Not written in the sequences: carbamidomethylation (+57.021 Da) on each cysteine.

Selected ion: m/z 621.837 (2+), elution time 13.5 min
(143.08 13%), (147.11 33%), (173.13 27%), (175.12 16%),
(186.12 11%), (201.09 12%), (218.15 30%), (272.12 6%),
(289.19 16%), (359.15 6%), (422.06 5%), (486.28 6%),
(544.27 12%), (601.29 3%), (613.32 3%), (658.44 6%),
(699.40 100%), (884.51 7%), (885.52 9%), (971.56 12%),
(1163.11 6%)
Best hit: AAESGKPAEIAAK
Conf.: confident, 99%
Intensity explained: 79% | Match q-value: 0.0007 | Residues the ladder does not order: G5-K6, P7-I10
Fragment ions:
147.11  y1 +K
218.15  y2 +A
289.19  y3 +A
699.40  y7
884.51  y9 +GK
971.56  y10 +S
486.28  y10^2
143.08  b2 +AA
272.12  b3 +E
359.15  b4 +S
544.27  b6 +GK
613.32  prec-NH3^2
186.12  internal-GK
201.09  internal-AE

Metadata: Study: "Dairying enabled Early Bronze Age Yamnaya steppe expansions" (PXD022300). Calculus decalcified in EDTA; proteins digested with trypsin by filter-aided sample preparation or SP3; C18 StageTip cleanup; nanoLC-MS/MS on a C18 HSS T3 column, data-dependent HCD on a Q Exactive HF or a Q Exactive. Sample details: organism: Homo sapiens; material: dental calculus (ancient). The proteins had been digested by trypsin. The mass spectrometer was Q Exactive HF.